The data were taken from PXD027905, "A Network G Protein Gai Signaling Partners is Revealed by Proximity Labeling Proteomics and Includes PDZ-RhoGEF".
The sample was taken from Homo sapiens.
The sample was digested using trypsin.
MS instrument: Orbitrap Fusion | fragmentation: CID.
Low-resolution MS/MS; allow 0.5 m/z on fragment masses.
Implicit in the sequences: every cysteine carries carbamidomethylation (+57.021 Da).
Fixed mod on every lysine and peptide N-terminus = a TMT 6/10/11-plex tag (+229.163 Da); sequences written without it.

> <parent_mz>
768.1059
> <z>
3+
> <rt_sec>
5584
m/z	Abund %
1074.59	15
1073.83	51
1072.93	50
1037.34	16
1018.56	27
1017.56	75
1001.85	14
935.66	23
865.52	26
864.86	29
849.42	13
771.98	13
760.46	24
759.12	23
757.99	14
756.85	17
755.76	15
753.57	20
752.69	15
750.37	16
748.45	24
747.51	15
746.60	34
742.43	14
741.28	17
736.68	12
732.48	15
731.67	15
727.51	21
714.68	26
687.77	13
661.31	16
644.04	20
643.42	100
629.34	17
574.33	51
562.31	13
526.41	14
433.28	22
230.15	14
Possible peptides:
  AASDSVPAKPATWEGK [99%]
Bond coverage: 9 of 15
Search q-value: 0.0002
Source protein: Putative Polycomb group protein ASXL2 (ASXL2, Q76L83)
Location: 201-216
Taxon: Homo sapiens
Fragment annotation: y2+ = 433.28, y3+ = 562.31, y4+ = 748.45, y5+ = 849.42, y7+ = 1017.56, y10++ = 771.98, y15++ = 1001.85, b4+ = 574.33, b5+ = 661.31, b6+ = 760.46, b9++ = 643.42, b11++ = 727.51, b14++ = 935.66, y7+ M+1 = 1018.56